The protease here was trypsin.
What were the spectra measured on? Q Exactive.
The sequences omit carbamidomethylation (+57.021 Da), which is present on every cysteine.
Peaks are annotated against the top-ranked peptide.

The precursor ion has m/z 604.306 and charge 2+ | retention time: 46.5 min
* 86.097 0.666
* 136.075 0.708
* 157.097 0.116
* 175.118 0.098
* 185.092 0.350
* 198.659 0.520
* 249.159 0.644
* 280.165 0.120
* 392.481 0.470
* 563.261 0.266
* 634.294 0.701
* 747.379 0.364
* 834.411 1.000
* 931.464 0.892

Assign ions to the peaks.
y1 +R: 175.12
y4 +EQM: 563.26
y5 +A: 634.29
y6 +I: 747.38
y7 +S: 834.41
y8 +P: 931.46
a2: 249.16
PS-CO internal: 157.10
PS internal: 185.09
imm. L/I: 86.10
imm. Y: 136.08

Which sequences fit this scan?
YIPSIAEQMR [0.99]

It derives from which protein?
Tumor necrosis factor receptor superfamily member 6 (FAS, P51867), residues 224 to 233.

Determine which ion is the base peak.
The ion y7 gives the peak at m/z 834.411; it corresponds to the last 7 residues (SIAEQMR), charge 1+.

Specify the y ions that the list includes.
y1, y4, y5, y6, y7 and y8.

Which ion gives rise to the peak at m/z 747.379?
That's y6 at m/z 747.379, in other words the last 6 residues (IAEQMR), charge 1+.